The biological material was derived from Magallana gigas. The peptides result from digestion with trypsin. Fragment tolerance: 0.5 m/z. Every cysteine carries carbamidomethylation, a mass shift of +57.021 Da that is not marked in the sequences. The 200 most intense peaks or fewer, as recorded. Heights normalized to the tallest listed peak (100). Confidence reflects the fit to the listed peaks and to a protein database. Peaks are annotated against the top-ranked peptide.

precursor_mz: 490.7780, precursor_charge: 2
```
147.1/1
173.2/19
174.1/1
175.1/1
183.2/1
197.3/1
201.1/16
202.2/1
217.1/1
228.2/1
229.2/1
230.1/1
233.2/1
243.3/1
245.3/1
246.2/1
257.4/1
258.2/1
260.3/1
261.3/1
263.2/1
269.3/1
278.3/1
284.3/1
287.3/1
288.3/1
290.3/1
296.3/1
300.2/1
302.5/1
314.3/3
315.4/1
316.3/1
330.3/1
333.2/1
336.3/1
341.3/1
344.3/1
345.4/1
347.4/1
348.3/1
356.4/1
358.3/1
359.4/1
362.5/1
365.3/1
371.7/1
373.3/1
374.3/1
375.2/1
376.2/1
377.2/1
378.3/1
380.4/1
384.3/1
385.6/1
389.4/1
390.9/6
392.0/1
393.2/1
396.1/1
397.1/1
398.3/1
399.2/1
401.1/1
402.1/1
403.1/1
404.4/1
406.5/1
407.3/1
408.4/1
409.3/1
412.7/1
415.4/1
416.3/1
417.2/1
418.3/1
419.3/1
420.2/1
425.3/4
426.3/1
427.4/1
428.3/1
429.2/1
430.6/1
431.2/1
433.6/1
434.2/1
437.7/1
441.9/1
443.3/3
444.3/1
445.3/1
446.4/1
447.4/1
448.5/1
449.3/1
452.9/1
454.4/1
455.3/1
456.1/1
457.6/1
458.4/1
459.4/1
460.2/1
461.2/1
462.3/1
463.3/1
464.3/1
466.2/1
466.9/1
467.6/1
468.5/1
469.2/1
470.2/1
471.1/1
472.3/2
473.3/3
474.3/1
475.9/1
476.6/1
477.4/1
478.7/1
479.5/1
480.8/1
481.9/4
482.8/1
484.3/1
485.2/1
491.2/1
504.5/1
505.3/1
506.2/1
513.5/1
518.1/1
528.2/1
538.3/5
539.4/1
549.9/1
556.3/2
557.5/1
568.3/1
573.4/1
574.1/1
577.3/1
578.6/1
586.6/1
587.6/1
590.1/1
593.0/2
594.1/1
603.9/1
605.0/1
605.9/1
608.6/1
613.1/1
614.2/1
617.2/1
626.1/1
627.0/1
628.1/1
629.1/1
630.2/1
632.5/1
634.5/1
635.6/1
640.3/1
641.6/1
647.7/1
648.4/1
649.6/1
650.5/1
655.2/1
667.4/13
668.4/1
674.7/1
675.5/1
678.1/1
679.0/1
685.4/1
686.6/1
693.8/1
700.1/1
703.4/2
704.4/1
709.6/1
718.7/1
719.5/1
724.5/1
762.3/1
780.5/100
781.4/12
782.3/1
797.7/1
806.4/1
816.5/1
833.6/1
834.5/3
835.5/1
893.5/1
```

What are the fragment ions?
y5 at 667.4, y6 +L at 780.5, y6^2 at 390.9, b2 +SI at 201.1, b3 +L at 314.3, b4 +E at 443.3, b5 +L at 556.3, b7 +FM at 834.5, a2 at 173.2, p-H2O^2 at 481.9, b4 iso1 at 444.3, b5 iso1 at 557.5, y5 iso1 at 668.4, y6 iso1 at 781.4, b7 iso1 at 835.5

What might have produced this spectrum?
SILELFMK - 99%

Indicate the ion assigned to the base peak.
The m/z 780.5 peak is y6, meaning the last 6 residues (LELFMK), charge 1+.

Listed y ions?
y5 and y6.

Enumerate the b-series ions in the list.
b2, b3, b4, b5 and b7.